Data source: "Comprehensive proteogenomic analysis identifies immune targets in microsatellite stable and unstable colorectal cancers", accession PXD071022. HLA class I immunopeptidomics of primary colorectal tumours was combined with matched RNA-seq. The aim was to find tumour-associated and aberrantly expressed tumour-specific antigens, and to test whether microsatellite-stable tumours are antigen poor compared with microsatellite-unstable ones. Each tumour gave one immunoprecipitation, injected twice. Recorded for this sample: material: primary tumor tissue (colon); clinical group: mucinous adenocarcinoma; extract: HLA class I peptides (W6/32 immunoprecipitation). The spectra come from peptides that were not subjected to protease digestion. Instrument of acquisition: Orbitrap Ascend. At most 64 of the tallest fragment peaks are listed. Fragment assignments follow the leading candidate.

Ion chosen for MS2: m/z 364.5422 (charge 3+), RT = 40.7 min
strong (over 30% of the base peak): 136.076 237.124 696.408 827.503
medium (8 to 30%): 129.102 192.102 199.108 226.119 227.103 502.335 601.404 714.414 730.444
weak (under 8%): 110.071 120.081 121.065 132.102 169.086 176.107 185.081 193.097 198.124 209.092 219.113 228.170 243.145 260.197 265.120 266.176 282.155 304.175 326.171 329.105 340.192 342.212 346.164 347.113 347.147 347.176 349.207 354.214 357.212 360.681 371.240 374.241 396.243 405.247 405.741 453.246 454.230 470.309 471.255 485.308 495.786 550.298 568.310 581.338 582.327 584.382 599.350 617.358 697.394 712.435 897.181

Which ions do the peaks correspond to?
132.102 -> y1+ +L, 260.197 -> y2+ +K, 374.241 -> y3+ +N, 502.335 -> y4+ +K, 601.404 -> y5+ +V, 730.444 -> y6+ +E, 827.503 -> y7+ +P, 495.786 -> y8++ +Y, 265.120 -> b2+ +TY, 357.212 -> y3-NH3+, 485.308 -> y4-NH3+, 584.382 -> y5-NH3+, 712.435 -> y6-H2O+, 405.247 -> y7-H2O++, 405.741 -> y7-NH3++, 237.124 -> a2+, 199.108 -> PE-CO internal, 209.092 -> PE-H2O internal, 227.103 -> PE internal, 228.170 -> VK internal, 243.145 -> KN internal, 326.171 -> PEV internal, 342.212 -> VKN internal, 371.240 -> KNK internal, 470.309 -> VKNK internal, 471.255 -> EVKN internal, 568.310 -> PEVKN internal, 696.408 -> PEVKNK internal, 136.076 -> immonium Y

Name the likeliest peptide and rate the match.
1. TYPEVKNKL, high